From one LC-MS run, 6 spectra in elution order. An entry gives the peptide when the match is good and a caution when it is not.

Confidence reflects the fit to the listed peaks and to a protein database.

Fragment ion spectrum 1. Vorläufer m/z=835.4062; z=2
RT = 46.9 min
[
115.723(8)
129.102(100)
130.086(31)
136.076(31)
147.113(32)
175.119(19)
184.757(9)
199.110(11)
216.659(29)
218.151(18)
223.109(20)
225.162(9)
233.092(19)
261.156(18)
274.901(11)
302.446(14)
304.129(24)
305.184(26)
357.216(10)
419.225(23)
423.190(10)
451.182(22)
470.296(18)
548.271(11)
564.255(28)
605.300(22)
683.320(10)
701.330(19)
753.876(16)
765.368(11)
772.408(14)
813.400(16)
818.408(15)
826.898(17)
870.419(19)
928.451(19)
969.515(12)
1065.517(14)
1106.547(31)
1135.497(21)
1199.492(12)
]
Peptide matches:
  YSAELH(cam)VAHWNSAK | low
  YSAELHVAH(cam)WNSAK | very low
Too few site-determining ions to place the modification firmly.
Ion assignments for the first candidate: 129.102 y1-H2O+; 147.113 y1+; 136.076 immonium Y; 1106.547 y9+; 130.086 y1-NH3+; 305.184 y3+; 304.129 b3-H2O+; 419.225 y4+; 451.182 b4+; 605.300 y5+; 223.109 a2+; 928.451 b8+; 233.092 b2-H2O+; 218.151 y2+; 826.898 p-NH3++; 753.876 y13++; 813.400 y7+; 1065.517 b9+; 683.320 b11++; 423.190 a4+

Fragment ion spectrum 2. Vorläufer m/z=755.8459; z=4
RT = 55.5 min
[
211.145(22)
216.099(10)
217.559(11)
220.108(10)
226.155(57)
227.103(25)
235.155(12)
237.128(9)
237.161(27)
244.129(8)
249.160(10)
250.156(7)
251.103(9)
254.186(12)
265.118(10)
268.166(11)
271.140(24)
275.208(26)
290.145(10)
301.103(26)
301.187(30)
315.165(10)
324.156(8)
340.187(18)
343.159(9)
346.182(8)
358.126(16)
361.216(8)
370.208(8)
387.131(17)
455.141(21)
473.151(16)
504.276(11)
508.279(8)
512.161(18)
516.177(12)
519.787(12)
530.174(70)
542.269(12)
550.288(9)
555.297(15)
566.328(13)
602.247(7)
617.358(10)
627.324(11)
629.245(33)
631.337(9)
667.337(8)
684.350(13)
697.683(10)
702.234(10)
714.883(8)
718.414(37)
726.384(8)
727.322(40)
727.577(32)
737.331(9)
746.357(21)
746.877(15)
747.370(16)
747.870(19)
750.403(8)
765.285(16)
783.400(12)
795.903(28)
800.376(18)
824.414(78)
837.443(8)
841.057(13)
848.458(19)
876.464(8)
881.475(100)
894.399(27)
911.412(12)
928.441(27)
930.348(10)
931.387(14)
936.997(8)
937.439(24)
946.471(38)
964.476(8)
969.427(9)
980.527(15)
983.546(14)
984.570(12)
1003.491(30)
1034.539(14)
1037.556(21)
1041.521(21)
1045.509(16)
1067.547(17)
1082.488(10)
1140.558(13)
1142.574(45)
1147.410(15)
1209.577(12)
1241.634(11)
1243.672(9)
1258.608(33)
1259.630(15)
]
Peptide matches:
  LPEC(cam)EADDGC(cam)PK(cm)PPEIAHGYVEHSVR | low
Ion assignments: 946.471 y8+; 727.577 y25++++; 795.903 y14++; 894.399 y23+++; 211.145 b2+; 747.870 y13++ 13C; 340.187 b3+; 747.370 y13++; 1147.410 b10+; 841.057 y22+++; 542.269 y9++; 627.324 y5+; 930.348 b8+; 697.683 y18+++; 969.427 b17++; 361.216 y3+; 726.384 y6+

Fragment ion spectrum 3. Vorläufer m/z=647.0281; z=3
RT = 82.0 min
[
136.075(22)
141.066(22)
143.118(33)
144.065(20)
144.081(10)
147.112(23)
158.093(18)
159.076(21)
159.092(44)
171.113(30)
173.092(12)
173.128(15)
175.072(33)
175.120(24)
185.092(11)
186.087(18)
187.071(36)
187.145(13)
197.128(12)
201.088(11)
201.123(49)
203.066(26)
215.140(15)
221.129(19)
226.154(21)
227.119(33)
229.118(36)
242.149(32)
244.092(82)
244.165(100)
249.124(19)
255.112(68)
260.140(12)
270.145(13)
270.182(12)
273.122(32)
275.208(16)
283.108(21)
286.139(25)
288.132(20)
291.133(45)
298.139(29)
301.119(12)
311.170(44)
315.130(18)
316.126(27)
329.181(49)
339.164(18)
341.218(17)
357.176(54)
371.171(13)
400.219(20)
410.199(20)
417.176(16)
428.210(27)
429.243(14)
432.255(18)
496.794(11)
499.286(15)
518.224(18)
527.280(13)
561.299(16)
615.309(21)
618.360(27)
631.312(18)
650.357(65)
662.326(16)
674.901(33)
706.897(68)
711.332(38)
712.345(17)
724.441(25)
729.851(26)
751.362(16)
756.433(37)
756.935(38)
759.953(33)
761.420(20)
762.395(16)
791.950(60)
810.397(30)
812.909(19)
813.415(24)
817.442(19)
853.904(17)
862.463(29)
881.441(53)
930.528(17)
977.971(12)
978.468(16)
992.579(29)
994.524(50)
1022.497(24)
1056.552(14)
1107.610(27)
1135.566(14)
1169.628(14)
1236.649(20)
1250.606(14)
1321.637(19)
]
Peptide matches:
  ADGLAVIGVLMK(cam)VGEANPK | very low
  ADGLAVIGVLM(cam)KVGEANPK | very low
Too few site-determining ions to place the modification firmly.
Ion assignments for the first candidate: 244.165 y2+; 244.092 b3+; 706.897 y13++; 650.357 y12++; 791.950 y15++; 357.176 b4+; 329.181 a4+; 756.935 y14++ 13C; 756.433 y14++; 187.071 b2+; 242.149 GLA internal; 428.210 b5+; 286.139 DGL internal; 147.112 y1+; 615.309 y6+; 226.154 y2-H2O+; 159.076 a2+; 410.199 b5-H2O+; 400.219 a5+; 339.164 b4-H2O+; 315.130 EAN internal; 341.218 GLAV internal; 499.286 a6+; 429.243 y4+; 527.280 b6+; 270.182 VIG internal

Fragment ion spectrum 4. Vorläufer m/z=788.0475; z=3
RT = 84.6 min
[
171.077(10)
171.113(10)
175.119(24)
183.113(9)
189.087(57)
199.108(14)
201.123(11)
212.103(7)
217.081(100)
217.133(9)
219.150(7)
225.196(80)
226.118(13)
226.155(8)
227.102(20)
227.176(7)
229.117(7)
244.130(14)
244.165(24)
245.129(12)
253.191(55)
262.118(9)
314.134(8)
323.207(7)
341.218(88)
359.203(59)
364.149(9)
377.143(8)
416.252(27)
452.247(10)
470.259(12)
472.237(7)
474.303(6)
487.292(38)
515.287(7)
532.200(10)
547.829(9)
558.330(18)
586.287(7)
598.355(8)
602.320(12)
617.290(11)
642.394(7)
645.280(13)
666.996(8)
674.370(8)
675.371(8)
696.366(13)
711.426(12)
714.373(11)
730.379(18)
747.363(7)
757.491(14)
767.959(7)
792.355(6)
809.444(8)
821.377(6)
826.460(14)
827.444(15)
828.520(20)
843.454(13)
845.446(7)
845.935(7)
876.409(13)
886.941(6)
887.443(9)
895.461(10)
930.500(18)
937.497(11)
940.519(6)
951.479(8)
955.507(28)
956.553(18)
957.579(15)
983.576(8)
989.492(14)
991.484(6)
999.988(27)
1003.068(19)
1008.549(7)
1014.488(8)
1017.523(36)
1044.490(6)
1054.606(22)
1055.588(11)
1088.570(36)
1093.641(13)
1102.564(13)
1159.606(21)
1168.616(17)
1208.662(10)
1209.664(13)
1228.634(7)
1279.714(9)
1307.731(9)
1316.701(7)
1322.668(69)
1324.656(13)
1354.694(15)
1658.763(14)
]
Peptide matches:
  SEFPESW(diox)LWNVEDLKEPPK | medium
Ion assignments: 217.081 b2+; 341.218 y3+; 189.087 a2+; 955.507 y8+; 999.988 y16++; 244.165 y2+; 1168.616 y10+; 1354.694 y11+; 826.460 y7+; 470.259 y4+; 937.497 y8-H2O+; 452.247 y4-H2O+; 171.113 y3++; 532.200 PESW(diox) internal; 887.443 y14++ 13C; 364.149 b3+; 666.996 y16+++; 809.444 y7-NH3+; 226.155 y2-H2O+; 598.355 y5+; 314.134 PES internal; 323.207 y3-H2O+; 991.484 y16-NH3++; 886.941 y14++

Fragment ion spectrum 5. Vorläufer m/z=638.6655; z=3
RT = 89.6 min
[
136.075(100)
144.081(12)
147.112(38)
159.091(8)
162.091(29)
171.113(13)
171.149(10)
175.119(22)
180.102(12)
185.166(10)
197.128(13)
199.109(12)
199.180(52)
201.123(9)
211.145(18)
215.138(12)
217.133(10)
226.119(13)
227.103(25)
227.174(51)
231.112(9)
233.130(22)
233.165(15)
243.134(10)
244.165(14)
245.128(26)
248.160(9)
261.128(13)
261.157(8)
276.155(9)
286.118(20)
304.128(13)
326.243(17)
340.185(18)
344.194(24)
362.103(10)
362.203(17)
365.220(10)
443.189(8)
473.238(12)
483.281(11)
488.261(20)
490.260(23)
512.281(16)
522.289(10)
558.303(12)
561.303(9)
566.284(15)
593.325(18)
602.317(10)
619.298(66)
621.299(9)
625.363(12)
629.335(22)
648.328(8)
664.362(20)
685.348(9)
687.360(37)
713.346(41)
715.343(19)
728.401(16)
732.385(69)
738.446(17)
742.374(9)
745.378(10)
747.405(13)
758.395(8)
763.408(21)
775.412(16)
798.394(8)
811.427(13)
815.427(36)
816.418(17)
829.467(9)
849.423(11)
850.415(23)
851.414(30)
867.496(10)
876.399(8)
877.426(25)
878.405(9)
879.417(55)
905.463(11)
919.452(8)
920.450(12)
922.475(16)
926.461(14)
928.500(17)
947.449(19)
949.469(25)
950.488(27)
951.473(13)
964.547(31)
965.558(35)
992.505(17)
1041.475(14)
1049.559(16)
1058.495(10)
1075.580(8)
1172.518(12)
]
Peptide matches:
  (ac)-FNKPFVFLM(ox)IEQNTK | medium
Ion assignments: 732.385 y6+; 619.298 y5+; 879.417 y7+; 147.112 y1+; 815.427 y7-CH4SO+; 162.091 a1+; 344.194 y3-H2O+; 490.260 y4+; 286.118 b2-H2O+; 992.505 y8+; 362.203 y3+; 928.500 y8-CH4SO+; 775.412 b6+; 922.475 b7+; 304.128 b2+; 473.238 y4-NH3+; 905.463 b7-NH3+; 248.160 y2+; 1075.580 y9-CH4SO+

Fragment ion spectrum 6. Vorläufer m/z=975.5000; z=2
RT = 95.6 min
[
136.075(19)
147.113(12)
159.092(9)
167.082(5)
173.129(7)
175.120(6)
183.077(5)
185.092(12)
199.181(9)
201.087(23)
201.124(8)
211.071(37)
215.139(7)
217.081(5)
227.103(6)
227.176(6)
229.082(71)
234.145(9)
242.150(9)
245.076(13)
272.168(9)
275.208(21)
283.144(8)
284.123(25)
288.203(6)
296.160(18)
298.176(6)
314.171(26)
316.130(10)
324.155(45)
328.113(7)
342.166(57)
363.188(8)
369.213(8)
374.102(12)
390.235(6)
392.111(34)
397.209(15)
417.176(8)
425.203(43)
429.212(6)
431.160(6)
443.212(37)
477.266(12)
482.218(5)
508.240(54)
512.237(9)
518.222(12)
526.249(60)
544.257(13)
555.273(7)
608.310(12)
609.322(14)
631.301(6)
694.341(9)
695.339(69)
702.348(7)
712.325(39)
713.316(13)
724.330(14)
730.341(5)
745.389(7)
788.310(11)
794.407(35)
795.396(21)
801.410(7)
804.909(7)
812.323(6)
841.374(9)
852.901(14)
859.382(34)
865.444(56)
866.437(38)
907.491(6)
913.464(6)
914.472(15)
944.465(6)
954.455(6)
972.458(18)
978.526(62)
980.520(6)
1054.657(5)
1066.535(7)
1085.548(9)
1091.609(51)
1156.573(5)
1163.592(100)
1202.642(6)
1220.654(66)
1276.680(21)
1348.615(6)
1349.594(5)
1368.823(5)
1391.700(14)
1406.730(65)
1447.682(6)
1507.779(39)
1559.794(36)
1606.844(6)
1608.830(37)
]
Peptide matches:
  (+26)-DSITTWEILAVSMSDKK | fairly high
Intensity explained: 62%; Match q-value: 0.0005
Ion assignments: 229.082 b2+; 695.339 y6+; 1220.654 y11+; 1406.730 y12+; 978.526 y9+; 526.249 b5-H2O+; 342.166 b3+; 865.444 y8+; 1091.609 y10+; 324.155 b3-H2O+; 425.203 b4-H2O+; 1507.779 y13+; 712.325 b6-H2O+; 211.071 b2-H2O+; 1608.830 y14+; 443.212 b4+; 794.407 y7+; 859.382 b7+; 314.171 a3+; 201.087 a2+; 275.208 y2+; 972.458 b8+; 544.257 b5+; 608.310 y5+; 477.266 y4+; 147.113 y1+; 518.222 TTWE internal; 316.130 WE internal; 199.181 IL-CO internal; 159.092 immonium W; 841.374 b7-H2O+; 1085.548 b9+; 201.124 SI internal; 417.176 TWE internal; 745.389 y13-H2O++; 702.348 a6+; 215.139 IT internal; 173.129 SI-CO internal; 804.909 y14++; 429.212 WEI internal; 227.176 IL internal; 1202.642 y11-H2O+; 954.455 b8-H2O+; 944.465 a8+; 390.235 y3+; 730.341 b6+

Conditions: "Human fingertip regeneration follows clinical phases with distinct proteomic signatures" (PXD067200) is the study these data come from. Sample source (organism): Homo sapiens. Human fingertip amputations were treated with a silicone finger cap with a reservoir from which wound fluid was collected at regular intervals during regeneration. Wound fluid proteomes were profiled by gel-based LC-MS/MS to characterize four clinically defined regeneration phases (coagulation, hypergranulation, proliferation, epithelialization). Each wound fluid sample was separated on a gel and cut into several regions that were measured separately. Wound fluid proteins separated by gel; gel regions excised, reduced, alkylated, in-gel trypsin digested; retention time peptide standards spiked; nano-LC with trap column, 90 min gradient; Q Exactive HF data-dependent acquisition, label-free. Sample details: material: wound fluid; clinical group: fingertip amputation wound; treatment: silicone finger cap. Proteolysis: trypsin. Which instrument? Q Exactive HF.